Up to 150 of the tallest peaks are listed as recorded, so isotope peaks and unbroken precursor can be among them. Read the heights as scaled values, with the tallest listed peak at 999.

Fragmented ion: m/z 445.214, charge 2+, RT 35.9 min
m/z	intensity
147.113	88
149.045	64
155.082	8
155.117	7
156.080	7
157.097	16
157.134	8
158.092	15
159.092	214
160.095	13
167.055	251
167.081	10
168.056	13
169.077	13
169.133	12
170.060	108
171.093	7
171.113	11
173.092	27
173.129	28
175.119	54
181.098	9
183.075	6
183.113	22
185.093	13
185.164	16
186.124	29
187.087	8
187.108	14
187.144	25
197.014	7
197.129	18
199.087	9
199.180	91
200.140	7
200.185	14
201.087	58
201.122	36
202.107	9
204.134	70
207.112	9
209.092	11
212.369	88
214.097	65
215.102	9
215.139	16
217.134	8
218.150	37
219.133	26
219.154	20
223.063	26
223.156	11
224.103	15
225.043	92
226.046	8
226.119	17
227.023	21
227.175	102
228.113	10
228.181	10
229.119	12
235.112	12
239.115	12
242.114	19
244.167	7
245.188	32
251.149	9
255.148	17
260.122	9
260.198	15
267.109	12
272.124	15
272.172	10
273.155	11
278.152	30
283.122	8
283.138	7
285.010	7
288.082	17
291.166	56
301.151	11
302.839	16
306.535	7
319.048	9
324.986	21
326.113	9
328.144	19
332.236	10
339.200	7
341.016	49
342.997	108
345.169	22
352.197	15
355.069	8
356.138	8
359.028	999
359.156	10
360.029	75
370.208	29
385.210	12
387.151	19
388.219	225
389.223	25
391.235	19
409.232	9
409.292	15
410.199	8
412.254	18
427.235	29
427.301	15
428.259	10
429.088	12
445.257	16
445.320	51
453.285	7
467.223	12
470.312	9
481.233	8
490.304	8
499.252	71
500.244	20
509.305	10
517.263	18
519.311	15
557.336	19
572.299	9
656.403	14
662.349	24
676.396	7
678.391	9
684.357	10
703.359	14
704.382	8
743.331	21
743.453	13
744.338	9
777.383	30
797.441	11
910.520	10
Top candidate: WWEPSGK
Match confidence: almost certain
PTMs: none
Molecular formula: C43H56N10O11
Monoisotopic mass: 888.4130 Da
Backbone bonds with an ion: 5 of 6
Protein: MAX gene-associated protein (MGA, Q8IWI9)
Residues: 141-147
Taxon: Homo sapiens
Neutral mass: 888.413 Da
Fragment assignments: 388.219 y4, 159.092 imm W, 147.113 y1, 499.252 y5-H2O, 204.134 y2, 291.166 y3, 370.208 y4-H2O, 186.124 y2-H2O, 389.223 y4 M+1, 345.169 a2, 242.114 internal-PSG, 517.263 y5, 224.103 internal-PSG-H2O, 187.108 y2-NH3, 160.095 imm W M+1, 273.155 y3-H2O

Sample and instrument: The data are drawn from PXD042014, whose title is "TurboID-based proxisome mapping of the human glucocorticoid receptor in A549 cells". The sample originates from Homo sapiens. Proximity proteomics (TurboID fused to the glucocorticoid receptor) maps the receptor's interactome in A549 lung carcinoma cells after treatment with solvent, the agonist dexamethasone, the antagonist RU486 or the selective modulator dagrocorat. Cells express either a cleavable (T2A) or a non-cleavable (mutated T2A) TurboID-GR construct, with 4 replicates per condition; biotinylated proteins are enriched on streptavidin and analysed label-free. Conditions of this sample: strain: A549; material: cells; extract: streptavidin pull-down of biotinylated proteins. Protein cleavage by trypsin. Run on Q Exactive HF, fragmented with HCD.